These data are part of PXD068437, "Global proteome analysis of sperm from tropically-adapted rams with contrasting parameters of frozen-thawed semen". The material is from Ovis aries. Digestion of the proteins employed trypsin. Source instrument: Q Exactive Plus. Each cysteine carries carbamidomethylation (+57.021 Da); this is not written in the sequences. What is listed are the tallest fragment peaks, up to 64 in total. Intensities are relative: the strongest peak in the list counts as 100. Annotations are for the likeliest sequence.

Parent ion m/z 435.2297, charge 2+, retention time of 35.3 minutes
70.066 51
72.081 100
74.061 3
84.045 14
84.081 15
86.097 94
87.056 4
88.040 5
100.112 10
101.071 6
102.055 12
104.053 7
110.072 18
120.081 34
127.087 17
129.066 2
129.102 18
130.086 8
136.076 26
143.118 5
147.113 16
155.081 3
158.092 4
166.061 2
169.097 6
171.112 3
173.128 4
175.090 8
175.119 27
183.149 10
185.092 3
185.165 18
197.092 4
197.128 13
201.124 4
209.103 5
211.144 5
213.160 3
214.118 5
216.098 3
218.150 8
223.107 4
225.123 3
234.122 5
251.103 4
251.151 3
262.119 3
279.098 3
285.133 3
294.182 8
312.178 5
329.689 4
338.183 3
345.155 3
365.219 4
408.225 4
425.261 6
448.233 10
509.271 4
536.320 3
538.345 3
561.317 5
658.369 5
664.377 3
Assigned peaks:
147.113 → y1+ +K
294.182 → y2+ +F
408.225 → y3+ +N
509.271 → y4+ +T
214.118 → b2+ +VN
129.102 → y1-H2O+
130.086 → y1-NH3+
197.092 → b2-NH3+
72.081 → immonium V
74.061 → immonium T
84.081 → immonium K-NH3
87.056 → immonium N
120.081 → immonium F
Leading candidate: VNFTNFK (99%)
Chemical formula: C41H60N10O11
Explained intensity: 32%
Measured neutral mass: 868.445 Da
Order not shown by the fragments: V1-N2